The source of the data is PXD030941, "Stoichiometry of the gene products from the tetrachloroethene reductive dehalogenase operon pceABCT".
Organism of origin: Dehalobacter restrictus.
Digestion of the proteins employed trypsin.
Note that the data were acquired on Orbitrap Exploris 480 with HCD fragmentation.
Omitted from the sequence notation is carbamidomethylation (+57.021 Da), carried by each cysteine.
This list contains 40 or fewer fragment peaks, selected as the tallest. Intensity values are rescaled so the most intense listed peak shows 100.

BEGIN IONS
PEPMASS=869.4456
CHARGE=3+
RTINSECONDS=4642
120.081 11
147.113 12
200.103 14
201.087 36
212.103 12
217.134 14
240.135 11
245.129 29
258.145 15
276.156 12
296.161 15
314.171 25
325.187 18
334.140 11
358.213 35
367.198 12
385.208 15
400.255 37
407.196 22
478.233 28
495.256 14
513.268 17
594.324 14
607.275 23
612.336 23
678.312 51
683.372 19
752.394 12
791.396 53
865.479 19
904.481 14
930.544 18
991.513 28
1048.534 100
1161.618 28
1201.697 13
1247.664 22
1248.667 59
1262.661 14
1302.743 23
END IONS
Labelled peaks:
y1 147.113
y2 276.156
y3 407.196
y4 478.233
y5 607.275
y6 678.312
y7 791.396
y8 904.481
y9 991.513
y10 1048.534
y11 1161.618
y12 1262.661
b2 201.087
b3 314.171
b4 385.208
b5 513.268
b6 612.336
b7 683.372
y2-H2O 258.145
b3-H2O 296.161
b4-H2O 367.198
b5-H2O 495.256
b6-H2O 594.324
b8-H2O 752.394
b9-H2O 865.479
int(AQ) 200.103
Leading candidate: EAIAQVASISASDTTIGSLIAEAMEK (high)
Modifications: none | Mass error: -0.3 ppm | Share of listed intensity explained: 67% | Protein: Chaperonin GroEL (groL, A0A857DKG4) | Neutral mass: 2605.315 Da | Stretches of unproven order: E1-A2, S8-T14